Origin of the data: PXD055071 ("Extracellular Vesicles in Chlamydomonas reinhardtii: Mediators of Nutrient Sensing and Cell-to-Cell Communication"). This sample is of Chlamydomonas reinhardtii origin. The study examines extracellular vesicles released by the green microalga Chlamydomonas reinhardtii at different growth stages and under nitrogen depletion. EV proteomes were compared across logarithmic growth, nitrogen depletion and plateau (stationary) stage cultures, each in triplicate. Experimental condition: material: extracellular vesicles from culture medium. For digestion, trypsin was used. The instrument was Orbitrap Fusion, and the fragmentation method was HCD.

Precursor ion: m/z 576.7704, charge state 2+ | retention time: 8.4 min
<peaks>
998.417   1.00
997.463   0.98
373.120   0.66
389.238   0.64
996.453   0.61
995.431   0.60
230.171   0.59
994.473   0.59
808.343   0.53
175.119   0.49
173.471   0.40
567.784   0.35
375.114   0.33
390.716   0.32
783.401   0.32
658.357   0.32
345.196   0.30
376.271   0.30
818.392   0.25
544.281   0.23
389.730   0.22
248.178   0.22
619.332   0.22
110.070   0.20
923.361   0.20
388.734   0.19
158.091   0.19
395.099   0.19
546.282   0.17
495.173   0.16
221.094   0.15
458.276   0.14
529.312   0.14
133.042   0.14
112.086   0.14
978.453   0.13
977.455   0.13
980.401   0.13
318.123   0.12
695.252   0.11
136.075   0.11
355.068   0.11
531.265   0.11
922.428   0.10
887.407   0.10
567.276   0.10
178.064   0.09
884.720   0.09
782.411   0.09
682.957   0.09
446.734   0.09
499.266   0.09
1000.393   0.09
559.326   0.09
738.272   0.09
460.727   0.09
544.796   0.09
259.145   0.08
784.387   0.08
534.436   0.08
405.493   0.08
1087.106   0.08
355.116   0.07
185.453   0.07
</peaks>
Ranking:
* [+229.1629]-DIAEC[+57.0215]C[+57.0215]R: 0.98
Mods: a TMT 6/10/11-plex tag on the N-terminus, carbamidomethylation on C5 and carbamidomethylation on C6 | Chemical formula: C42[13C]4H78N13[15N]O16S2 | Theoretical neutral mass: 1151.5266 Da | Bonds covered: 6 of 6 | Protein: Adenosine kinase (CHLRE_03g204601v5, A0A2K3DZ72) | Position in protein: 230-236 | Protein's organism: Chlamydomonas reinhardtii | Neutral mass: 1151.526 Da | Residues the ladder does not order: none
What each peak is:
y1 175.119
y3 495.173
y5 695.252
y6 808.343
b1 345.196
b2 458.276
b3 529.312
b4 658.357
b5 818.392
y1-17 158.091
y2-17 318.123
immonium R-17 112.086
immonium C(cam) 133.042
intact tag 230.171